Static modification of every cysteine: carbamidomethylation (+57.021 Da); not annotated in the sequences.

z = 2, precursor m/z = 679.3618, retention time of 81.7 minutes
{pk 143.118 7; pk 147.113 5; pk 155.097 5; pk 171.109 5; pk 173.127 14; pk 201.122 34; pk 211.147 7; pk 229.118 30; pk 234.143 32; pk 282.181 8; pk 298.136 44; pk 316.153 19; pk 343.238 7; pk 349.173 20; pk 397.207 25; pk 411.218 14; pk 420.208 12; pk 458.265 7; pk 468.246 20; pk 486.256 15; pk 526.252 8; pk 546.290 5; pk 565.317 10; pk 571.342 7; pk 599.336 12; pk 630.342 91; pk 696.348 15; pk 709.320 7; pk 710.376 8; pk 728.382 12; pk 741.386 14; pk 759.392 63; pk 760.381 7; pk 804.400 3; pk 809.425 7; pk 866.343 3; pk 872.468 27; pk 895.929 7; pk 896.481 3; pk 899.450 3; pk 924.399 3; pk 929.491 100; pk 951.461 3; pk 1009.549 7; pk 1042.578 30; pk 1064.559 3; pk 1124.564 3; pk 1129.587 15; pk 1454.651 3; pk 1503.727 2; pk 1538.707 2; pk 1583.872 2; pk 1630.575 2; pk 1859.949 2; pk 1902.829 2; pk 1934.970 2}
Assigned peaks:
147.113	y1
201.122	a2
229.118	b2
234.143	y2
282.181	internal PLA
298.136	b3-H2O
316.153	b3
349.173	y3
397.207	internal GIEP
411.218	b4-H2O
420.208	y4
468.246	b5-H2O
486.256	b5
565.317	y11 2+
571.342	a6
599.336	b6
630.342	y6
710.376	b7-H2O
728.382	b7
741.386	y7-H2O
759.392	y7
872.468	y8
929.491	y9
1009.549	b10
1042.578	y10
1124.564	b11
Ranked matches:
1) DLSLGIEPLAN[Deamidated]SK, probability 0.99
Modifications: deamidation on N11
Chemical formula: C59H100N14O22
Theoretical neutral mass: 1356.7137 Da
Matched intensity: 80%
Precursor neutral mass: 1356.709 Da

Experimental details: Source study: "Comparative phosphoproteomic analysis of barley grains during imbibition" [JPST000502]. The sample: organism: Hordeum vulgare; strain: Golden Promise; material: embryo; extract: phosphopeptide enrichment (HAMMOC, titania). The proteins underwent trypsin digestion. The instrument used was TripleTOF 5600.